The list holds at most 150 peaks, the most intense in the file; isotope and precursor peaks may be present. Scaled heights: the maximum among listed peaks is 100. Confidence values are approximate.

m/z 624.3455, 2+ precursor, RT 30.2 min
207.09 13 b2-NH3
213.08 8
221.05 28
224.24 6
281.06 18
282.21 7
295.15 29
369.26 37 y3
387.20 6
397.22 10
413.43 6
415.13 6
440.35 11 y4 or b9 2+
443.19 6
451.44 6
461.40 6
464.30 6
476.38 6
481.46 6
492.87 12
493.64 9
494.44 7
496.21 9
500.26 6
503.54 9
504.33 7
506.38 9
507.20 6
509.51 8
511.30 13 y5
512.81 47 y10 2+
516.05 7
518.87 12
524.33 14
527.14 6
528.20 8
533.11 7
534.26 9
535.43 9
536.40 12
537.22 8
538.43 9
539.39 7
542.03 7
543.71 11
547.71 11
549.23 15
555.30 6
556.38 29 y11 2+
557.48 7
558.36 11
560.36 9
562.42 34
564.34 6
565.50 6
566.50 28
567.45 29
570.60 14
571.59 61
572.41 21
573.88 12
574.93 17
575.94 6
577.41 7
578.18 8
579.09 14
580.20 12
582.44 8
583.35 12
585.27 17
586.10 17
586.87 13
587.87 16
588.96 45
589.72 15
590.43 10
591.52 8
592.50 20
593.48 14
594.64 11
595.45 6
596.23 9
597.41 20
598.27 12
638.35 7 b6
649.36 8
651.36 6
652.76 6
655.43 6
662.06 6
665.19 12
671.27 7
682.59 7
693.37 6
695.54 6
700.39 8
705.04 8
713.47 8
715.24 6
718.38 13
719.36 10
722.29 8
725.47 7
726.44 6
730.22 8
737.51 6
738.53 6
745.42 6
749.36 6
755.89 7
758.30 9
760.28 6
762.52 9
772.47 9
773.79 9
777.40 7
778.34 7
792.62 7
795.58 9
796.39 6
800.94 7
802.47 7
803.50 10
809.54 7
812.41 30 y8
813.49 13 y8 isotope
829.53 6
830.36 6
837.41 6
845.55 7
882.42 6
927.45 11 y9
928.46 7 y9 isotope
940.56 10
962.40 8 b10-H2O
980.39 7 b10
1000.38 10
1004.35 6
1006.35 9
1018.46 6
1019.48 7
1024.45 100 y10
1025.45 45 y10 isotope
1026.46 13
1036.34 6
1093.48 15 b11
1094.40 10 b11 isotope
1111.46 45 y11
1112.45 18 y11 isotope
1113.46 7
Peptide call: K(+8)SPDSDVAATLK(+8), high, 99%
PTMs: a heavy SILAC label on K1 and a heavy SILAC label on K12
Molecular formula: C40[13C]12H90N10[15N]4O20
Calculated monoisotopic mass: 1246.6740 Da
Error: +2.0 ppm
Explained intensity: 26%
Bonds covered: 9 of 11
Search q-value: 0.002
Species: Homo sapiens
Observed mass: 1246.676 Da
Order taken from the database: S5-D6

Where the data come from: Species of origin: Homo sapiens. Sample conditions: strain: RPE-1; material: cell lysate; extract: GFP nanotrap immunoprecipitation; silac channels: GFP (light), GFP-SNX3 (medium), GFP-SNX12 (heavy). Digestion was done with trypsin. Fragmentation was carried out by CID, with LTQ Orbitrap Velos as the instrument. Fragment m/z values are accurate only to about 0.5.